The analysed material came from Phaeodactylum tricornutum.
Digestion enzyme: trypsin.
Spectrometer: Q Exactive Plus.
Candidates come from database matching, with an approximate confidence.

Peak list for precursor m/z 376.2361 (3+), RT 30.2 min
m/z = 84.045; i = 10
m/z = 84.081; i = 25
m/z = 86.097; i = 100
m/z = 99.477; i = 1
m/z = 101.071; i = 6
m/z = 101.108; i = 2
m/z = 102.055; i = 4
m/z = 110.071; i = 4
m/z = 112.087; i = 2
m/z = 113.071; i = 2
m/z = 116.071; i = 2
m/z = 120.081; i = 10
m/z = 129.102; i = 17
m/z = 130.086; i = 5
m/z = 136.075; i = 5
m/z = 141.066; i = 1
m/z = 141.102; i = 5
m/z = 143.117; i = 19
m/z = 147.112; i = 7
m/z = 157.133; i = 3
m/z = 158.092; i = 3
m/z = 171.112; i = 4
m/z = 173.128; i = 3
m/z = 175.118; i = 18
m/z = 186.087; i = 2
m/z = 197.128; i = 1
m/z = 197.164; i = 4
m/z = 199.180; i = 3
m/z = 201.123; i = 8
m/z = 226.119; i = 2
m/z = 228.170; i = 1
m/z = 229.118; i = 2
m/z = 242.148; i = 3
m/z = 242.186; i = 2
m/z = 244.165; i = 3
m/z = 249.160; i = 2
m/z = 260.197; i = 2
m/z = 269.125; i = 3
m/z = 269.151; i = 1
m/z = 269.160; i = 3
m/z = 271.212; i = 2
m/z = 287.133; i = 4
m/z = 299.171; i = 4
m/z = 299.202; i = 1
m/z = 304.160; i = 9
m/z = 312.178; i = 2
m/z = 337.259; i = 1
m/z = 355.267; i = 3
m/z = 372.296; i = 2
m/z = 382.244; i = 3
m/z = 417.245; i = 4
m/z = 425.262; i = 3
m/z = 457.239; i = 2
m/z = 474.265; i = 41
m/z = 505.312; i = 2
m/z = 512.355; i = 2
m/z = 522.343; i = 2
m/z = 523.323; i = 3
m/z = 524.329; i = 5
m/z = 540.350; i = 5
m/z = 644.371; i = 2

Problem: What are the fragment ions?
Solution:
ion	m/z
y1	175.118
y2	304.160
y3	417.245
y4	474.265
y6	644.371
b2	242.186
b3	355.267
b5	540.350
y1-NH3	158.092
y2-NH3	287.133
y4-NH3	457.239
b3-H2O	337.259
b5-H2O	522.343
b5-NH3	523.323
a1	101.108
a5	512.355
int. GI-CO	143.117
int. GI	171.112
int. QG	186.087
int. LQ	242.148
int. LQG	299.171
Imm-E-H2O	84.045
Imm-K-NH3	84.081
Imm-L/I	86.097
Imm-Q	101.071
Imm-E	102.055
Imm-R-NH3	112.087

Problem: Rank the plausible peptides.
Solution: KILQGIGIER (almost certain, 99%)